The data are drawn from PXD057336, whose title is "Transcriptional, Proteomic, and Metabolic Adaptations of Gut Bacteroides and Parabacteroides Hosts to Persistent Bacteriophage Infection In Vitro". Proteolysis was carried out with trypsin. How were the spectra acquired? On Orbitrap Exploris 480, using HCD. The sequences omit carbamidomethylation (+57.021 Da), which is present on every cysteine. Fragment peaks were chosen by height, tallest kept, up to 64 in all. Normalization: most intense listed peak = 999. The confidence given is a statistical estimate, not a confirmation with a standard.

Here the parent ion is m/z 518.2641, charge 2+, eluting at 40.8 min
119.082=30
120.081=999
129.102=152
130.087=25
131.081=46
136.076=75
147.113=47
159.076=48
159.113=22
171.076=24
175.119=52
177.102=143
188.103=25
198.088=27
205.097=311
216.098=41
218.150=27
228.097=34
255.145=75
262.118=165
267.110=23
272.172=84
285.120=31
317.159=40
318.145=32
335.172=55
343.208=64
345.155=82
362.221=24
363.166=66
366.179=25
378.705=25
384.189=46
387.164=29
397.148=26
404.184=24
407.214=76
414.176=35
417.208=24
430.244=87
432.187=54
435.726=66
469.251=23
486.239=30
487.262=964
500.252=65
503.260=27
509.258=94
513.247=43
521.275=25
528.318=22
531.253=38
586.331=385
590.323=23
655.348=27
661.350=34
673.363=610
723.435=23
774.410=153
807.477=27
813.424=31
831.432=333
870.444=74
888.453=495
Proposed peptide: FGGTSVGSAPR [99%]
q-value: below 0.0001; Precursor neutral mass: 1034.514 Da
Annotation:
- y1 +R, 175.119
- y2 +P, 272.172
- y3 +A, 343.208
- y4 +S, 430.244
- y5 +G, 487.262
- y6 +V, 586.331
- y7 +S, 673.363
- y8 +T, 774.410
- y9 +G, 831.432
- y10 +G, 888.453
- b2 +FG, 205.097
- b3 +G, 262.118
- b4 +T, 363.166
- y2-NH3, 255.145
- y5-H2O, 469.251
- y7-H2O, 655.348
- y8-H2O(2+), 378.705
- y9-H2O, 813.424
- y9-H2O(2+), 407.214
- y10-H2O, 870.444
- y10-H2O(2+), 435.726
- b4-H2O, 345.155
- b5-H2O, 432.187
- b6-H2O, 531.253
- a2, 177.102
- a4, 335.172
- p-H2O(2+), 509.258
- internal GT-CO, 131.081
- internal GT, 159.076
- internal GGT-H2O, 198.088
- internal GGT, 216.098
- Imm-F, 120.081